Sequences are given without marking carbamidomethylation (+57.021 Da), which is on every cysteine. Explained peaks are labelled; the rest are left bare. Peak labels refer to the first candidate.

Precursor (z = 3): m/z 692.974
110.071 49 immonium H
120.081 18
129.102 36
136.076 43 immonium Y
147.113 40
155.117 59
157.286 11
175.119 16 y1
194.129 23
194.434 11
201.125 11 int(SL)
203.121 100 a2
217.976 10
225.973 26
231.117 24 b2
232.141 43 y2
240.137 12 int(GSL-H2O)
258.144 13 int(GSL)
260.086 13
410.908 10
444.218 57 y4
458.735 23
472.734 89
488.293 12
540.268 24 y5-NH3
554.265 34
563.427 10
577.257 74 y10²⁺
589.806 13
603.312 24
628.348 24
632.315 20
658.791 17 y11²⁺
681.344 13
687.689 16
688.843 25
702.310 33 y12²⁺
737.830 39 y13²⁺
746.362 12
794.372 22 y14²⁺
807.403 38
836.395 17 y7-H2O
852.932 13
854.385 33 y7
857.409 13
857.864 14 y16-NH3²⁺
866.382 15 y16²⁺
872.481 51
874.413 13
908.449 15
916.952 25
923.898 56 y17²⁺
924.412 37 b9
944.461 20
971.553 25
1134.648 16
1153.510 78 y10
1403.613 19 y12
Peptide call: VMDGSLASYPSDHCIPDGR 99%
Elemental formula: C86H133N25O31S2 | Calculated mass: 2075.9041 Da | Matched intensity: 51% | Neutral mass: 2075.900 Da | Order taken from the database: V1-M2, G4-S5, P10-D12, H13-I15, P16-D17

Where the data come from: The material is from Scophthalmus maximus. Sample details: material: liver lipid droplets; time: 48 hours post-injection; treatment: PBS injection (control). The protein sample was treated with trypsin for digestion. How were the spectra acquired? On Q Exactive HF, using HCD.